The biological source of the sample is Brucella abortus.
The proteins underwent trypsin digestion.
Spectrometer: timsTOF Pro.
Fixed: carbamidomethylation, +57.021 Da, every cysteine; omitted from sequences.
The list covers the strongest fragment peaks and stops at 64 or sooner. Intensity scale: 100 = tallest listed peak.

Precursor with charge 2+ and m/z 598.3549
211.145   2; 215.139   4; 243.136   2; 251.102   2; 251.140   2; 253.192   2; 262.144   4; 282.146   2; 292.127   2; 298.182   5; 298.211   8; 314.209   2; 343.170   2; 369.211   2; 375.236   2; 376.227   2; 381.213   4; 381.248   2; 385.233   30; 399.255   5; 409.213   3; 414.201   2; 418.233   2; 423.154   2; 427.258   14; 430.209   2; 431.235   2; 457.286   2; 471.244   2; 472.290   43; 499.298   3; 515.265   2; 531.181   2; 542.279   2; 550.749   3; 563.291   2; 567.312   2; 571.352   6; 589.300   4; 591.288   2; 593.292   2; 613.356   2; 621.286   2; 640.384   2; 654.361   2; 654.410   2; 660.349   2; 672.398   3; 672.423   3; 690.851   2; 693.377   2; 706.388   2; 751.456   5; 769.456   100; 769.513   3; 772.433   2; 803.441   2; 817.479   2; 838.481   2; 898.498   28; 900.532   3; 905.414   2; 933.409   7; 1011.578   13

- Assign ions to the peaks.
  int. PL at 211.15; b(3) at 298.21; y(3) at 375.24; y(7)-H2O++ at 376.23; y(7)++ at 385.23; b(4) at 427.26; y(4) at 472.29; y(5) at 571.35; y(6) at 672.40; y(7)-H2O at 751.46; y(7) at 769.46; y(8) at 898.50; y(9) at 1011.58

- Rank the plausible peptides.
  AIIEPTVPLSR, 99%

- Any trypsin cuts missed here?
  Missed cleavages: none.